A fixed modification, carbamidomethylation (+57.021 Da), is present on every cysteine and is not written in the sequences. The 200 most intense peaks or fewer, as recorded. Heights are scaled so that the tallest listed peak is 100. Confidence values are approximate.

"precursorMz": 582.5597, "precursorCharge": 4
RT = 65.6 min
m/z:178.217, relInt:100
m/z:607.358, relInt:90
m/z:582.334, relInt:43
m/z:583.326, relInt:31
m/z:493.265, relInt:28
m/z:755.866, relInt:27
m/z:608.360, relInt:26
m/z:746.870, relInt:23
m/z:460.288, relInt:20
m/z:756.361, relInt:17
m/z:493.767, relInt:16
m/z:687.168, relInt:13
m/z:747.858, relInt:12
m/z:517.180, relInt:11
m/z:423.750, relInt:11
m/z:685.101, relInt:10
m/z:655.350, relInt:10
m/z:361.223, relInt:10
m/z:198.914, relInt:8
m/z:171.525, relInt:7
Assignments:
- y3, 361.223
- y4, 460.288
- y5, 607.358
- y5 iso1, 608.360
- b12-H2O++, 746.870
- b12++, 755.866
Candidates, best first:
1. LAQHFPK[GG]TTEENPIFVVSR - uncertain
Neutral mass: 2326.210 Da

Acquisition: In terms of species, the sample is from Homo sapiens. HEK293T lysates trypsin-digested; K-ε-GG ubiquitin remnant peptides enriched (PTMScan kit); EASY-nLC 1200 C18 120-min gradient; Orbitrap Fusion Lumos DDA, HCD 30%. The digestion used trypsin. Instrument: Orbitrap Fusion Lumos, HCD.